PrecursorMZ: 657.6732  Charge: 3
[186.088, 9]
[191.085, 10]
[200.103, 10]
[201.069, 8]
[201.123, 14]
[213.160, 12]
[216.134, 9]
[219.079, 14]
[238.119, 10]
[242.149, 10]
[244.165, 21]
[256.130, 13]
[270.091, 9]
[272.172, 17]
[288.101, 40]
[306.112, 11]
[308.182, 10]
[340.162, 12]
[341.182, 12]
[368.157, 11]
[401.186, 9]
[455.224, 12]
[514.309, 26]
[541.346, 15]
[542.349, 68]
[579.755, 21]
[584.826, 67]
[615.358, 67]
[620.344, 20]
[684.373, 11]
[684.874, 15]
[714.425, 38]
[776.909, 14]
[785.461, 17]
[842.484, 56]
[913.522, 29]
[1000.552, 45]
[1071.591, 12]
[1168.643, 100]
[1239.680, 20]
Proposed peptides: {"MSSLGQGAAPASAGAVTGGKPR": 0.99}
Modifications: none
Formula: C81H139N27O28S
Monoisotopic mass: 1970.0004 Da
Mass error: -1.3 ppm
Explained intensity: 78%
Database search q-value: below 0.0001
Protein's organism: Chlorobaculum tepidum
Neutral mass: 1969.998 Da
Identified fragments:
186.088  internal-GQ
191.085  a2
200.103  internal-GAA
201.069  b2-H2O
201.123  internal-SL
219.079  b2
238.119  internal-PAS-H2O
256.130  internal-PAS
272.172  y2
288.101  b3-H2O
306.112  b3
308.182  y6^2
401.186  b4-H2O
455.224  internal-PASAGA
514.309  y5
584.826  y13^2
615.358  y6
620.344  y14^2
684.373  y16^2
684.874  y16^2 iso1
714.425  y7
776.909  y18^2
785.461  y8
842.484  y9
913.522  y10
1000.552  y11
1071.591  y12
1168.643  y13
1239.680  y14

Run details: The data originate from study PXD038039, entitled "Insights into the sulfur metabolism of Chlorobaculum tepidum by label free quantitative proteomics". The sample was prepared from Chlorobaculum tepidum TLS. Recorded for this sample: material: whole cell lysate; time: 20 hours post incubation. Digestion: trypsin. Fragment ions were generated by HCD.